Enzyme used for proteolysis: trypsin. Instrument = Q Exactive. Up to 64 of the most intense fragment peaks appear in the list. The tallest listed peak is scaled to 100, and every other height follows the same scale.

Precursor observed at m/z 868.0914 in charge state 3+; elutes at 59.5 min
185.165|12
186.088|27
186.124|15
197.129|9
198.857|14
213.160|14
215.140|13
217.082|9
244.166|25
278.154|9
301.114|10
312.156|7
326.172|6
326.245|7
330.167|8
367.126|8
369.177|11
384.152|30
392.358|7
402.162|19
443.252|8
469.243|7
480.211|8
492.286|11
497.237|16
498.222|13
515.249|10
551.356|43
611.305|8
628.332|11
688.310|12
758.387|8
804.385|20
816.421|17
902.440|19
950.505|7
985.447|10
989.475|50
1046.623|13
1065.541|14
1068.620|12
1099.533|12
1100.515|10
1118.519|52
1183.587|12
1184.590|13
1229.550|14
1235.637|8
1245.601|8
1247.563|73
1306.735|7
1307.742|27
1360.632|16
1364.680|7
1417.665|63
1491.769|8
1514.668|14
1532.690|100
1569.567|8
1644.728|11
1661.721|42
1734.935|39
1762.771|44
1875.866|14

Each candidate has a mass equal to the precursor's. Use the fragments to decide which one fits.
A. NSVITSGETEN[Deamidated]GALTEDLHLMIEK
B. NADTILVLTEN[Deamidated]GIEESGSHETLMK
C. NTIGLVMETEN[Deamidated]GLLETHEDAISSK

Option B: NADTILVLTEN[Deamidated]GIEESGSHETLMK.

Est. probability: 98%
Ion assignments: 185.165: int. LV-CO | 186.088: b2 | 197.129: int. TI-H2O | 213.160: int. LV | 215.140: int. TI | 217.082: int. DT | 278.154: y2 | 301.114: b3 | 312.156: int. DTI-H2O | 326.245: int. ILV | 330.167: int. DTI | 384.152: b4-H2O | 402.162: b4 | 443.252: int. DTIL | 492.286: y4 | 497.237: b5-H2O | 498.222: b5-NH3 | 515.249: b5 | 611.305: b6-NH3 | 628.332: b6 | 758.387: y6 | 902.440: y8 | 989.475: y9 | 1100.515: y10-H2O | 1118.519: y10 | 1229.550: y11-H2O | 1247.563: y11 | 1360.632: y12 | 1417.665: y13 | 1514.668: y14-H2O | 1532.690: y14 | 1661.721: y15 | 1762.771: y16 | 1875.866: y17